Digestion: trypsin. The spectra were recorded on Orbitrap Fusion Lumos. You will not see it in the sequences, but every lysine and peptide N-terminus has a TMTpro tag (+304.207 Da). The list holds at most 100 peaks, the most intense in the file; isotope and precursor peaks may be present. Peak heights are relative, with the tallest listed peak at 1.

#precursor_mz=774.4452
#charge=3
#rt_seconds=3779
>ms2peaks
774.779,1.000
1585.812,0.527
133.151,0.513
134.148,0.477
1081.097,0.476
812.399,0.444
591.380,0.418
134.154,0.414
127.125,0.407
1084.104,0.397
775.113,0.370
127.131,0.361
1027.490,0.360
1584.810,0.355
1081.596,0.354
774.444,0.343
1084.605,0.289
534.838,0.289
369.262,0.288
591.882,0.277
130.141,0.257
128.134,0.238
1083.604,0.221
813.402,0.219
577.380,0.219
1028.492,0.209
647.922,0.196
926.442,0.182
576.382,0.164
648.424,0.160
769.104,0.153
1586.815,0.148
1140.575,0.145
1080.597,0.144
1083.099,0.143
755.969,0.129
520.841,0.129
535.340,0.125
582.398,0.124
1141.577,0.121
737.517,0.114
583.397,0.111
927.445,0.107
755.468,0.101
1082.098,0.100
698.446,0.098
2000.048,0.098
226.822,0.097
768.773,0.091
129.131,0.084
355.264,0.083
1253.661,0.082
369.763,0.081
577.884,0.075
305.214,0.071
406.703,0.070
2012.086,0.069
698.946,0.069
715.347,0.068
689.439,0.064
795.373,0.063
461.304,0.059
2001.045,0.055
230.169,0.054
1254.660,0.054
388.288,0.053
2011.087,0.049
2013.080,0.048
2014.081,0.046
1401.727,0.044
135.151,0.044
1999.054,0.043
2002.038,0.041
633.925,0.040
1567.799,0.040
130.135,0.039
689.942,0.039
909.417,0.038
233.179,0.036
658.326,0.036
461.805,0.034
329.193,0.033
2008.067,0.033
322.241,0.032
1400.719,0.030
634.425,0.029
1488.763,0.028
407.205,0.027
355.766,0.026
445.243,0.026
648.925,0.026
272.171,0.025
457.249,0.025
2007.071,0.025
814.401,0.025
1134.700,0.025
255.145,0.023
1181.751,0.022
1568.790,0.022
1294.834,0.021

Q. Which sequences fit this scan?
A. KPSFLITNPGSNQGPR (confidence 0.99)

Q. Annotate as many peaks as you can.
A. y2 = 272.171 | y3 = 329.193 | y4 = 457.249 | y6 = 658.326 | y7 = 715.347 | y8 = 812.399 | y8^2+ = 406.703 | y9 = 926.442 | y10 = 1027.490 | y11 = 1140.575 | y12 = 1253.661 | y13 = 1400.719 | y15 = 1584.810 | b1 = 737.517 | b1^2+ = 369.262 | b3^2+ = 461.304 | b4^2+ = 534.838 | b5 = 1181.751 | b5^2+ = 591.380 | b6 = 1294.834 | b6^2+ = 647.922 | b7^2+ = 698.446 | b8^2+ = 755.468 | y2-NH3 = 255.145 | y8-NH3 = 795.373 | y9-NH3 = 909.417 | b7-H2O^2+ = 689.439 | precursor-NH3^3+ = 768.773 | precursor^3+ = 774.444 | PSFL internal = 445.243 | cleaved tag = 305.214 | tag reporter = 127.125 | tag reporter = 127.131 | tag reporter = 128.134 | tag reporter = 129.131 | tag reporter = 130.135 | tag reporter = 130.141 | tag reporter = 133.151 | tag reporter = 134.148 | tag reporter = 134.154 | tag reporter = 135.151 | b1^2+ isotope = 369.763 | y8^2+ isotope = 407.205 | b3^2+ isotope = 461.805 | b4^2+ isotope = 535.340 | b5^2+ isotope = 591.882 | b6^2+ isotope = 648.424 | b6^2+ 2nd isotope = 648.925 | b7-H2O^2+ isotope = 689.942 | b7^2+ isotope = 698.946 | b8^2+ isotope = 755.969 | precursor-NH3^3+ isotope = 769.104 | y8 isotope = 813.402 | y8 2nd isotope = 814.401 | y9 isotope = 927.445 | y10 isotope = 1028.492 | y11 isotope = 1141.577 | y12 isotope = 1254.660 | y13 isotope = 1401.727 | y15 isotope = 1585.812 | y15 2nd isotope = 1586.815

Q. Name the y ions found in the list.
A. y2, y3, y4, y6, y7, y8, y9, y10, y11, y12, y13 and y15.

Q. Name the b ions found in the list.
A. b1, b3, b4, b5, b6, b7 and b8.

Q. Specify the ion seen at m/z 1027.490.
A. That peak, m/z 1027.490, is y10: the last 10 residues (TNPGSNQGPR), charge 1+.